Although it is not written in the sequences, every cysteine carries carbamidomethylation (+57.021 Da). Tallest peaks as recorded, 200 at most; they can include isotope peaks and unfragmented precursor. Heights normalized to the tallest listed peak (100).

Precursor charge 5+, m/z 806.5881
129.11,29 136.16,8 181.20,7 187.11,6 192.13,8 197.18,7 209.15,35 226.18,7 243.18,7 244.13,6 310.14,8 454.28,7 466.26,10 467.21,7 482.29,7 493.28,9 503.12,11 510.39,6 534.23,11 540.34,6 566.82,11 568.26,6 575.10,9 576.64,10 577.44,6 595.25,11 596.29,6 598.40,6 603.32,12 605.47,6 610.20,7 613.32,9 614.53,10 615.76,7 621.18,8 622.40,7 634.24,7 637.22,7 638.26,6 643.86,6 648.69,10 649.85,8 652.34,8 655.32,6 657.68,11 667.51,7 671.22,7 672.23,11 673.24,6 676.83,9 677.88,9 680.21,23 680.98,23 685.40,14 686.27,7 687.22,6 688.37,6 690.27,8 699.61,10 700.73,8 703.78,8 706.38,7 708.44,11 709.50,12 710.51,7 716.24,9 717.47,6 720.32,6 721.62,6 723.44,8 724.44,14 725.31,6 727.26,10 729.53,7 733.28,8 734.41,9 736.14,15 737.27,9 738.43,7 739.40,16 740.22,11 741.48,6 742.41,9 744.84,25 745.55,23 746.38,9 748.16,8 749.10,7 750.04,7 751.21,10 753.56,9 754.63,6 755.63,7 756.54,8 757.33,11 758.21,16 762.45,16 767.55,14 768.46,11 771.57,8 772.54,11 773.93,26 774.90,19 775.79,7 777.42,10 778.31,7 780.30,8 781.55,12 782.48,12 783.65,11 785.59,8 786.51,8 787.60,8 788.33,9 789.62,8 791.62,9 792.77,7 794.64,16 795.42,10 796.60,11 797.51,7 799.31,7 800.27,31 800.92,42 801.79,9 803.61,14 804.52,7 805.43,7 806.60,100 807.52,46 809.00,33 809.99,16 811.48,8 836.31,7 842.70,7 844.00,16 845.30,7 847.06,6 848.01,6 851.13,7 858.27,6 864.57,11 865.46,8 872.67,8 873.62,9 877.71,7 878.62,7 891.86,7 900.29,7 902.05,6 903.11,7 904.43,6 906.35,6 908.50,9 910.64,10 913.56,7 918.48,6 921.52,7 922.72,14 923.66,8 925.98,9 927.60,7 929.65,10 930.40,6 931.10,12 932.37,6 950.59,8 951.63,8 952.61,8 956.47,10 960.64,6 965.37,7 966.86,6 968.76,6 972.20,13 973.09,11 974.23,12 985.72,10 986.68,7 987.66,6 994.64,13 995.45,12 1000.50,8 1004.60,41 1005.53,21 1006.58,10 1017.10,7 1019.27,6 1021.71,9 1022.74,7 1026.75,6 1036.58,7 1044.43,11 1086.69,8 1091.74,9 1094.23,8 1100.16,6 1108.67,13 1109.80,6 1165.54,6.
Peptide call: AHTGDGAKPDS(+79.97)PQKETLEVENQQEGGLKPLAQEHGPR - 90%; else AHT(+79.97)GDGAKPDSPQKETLEVENQQEGGLKPLAQEHGPR - 5%
Formula: C166H267N52O63P; Monoisotopic mass: 4027.9025 Da; Precursor mass error: +0.4 ppm; Explained intensity: 12%; Observed mass: 4027.904 Da; Residues the ladder does not order: A1-H2, G4-D5, G6-K14, E15-L17, E18-E20, Q23-K28, P29-L30, H34-R37
Matched peaks, taking the likeliest candidate: b2 at 209.15; b3 at 310.14; y4 at 466.26; b5 at 482.29; y5 at 595.25; y6 at 723.44; b20^3+ at 724.44; b14^2+ at 736.14; b21^3+ at 762.45; y7-NH3 or y21^3+ at 777.42; y7 at 794.64; y15^2+ at 809.00; y9 at 1004.60; y9 isotope at 1005.53; y20^2+ at 1108.67

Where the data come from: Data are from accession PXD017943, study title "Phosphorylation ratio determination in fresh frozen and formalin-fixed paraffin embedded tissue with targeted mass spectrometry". Sample source (organism): Homo sapiens. Recorded for this sample: material: fresh frozen brain tissue; clinical group: normal brain. Acquisition instrument: Orbitrap Fusion Lumos. Expect fragment mass errors of up to 0.5 m/z.